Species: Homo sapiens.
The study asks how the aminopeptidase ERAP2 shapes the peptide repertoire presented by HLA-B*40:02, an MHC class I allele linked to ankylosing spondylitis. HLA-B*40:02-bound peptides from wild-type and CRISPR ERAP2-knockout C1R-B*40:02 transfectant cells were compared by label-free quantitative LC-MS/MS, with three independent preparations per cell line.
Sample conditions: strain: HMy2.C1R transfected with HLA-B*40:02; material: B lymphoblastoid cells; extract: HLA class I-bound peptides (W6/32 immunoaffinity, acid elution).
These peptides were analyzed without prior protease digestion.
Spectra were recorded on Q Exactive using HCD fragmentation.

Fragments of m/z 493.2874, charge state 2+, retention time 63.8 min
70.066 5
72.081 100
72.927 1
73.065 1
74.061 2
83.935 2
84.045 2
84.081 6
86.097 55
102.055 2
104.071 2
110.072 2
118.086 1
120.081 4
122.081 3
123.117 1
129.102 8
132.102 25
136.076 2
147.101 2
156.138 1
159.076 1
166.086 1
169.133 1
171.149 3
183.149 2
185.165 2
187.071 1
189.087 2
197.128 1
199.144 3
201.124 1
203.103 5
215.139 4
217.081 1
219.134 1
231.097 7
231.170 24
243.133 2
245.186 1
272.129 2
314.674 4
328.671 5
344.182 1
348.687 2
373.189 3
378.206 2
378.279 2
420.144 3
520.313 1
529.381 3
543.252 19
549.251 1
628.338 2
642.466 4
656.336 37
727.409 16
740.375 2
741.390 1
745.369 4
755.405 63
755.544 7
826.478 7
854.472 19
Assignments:
  72.081 imm(V)
  84.045 imm(E-H2O)
  86.097 imm(L/I)
  102.055 imm(E)
  132.102 y1
  171.149 int(VV-CO)
  199.144 int(VV)
  215.139 int(EI-CO)
  231.170 y2
  243.133 int(EI)
  272.129 b4²⁺
  328.671 b5²⁺
  378.206 b6²⁺
  543.252 b4
  628.338 a5
  656.336 b5
  727.409 a6
  755.405 b6
  826.478 a7
  854.472 b7
Top candidate: REQEIVVL [0.90]
PTMs: none; Chemical formula: C43H76N12O14; Mass error: -0.2 ppm; Share of listed intensity explained: 78%; Source protein: Centrosome-associated protein CEP250 (CEP250, Q9BV73); Location: 1776-1783; Protein's organism: Homo sapiens; Neutral mass: 984.560 Da; Order taken from the database: R1-E4
Likely interfering peptide: TELLIRKL, charge 2, m/z 493.32; its peaks: b2 231.097, b3 344.182, y4 529.381, y5 642.466, y6 755.544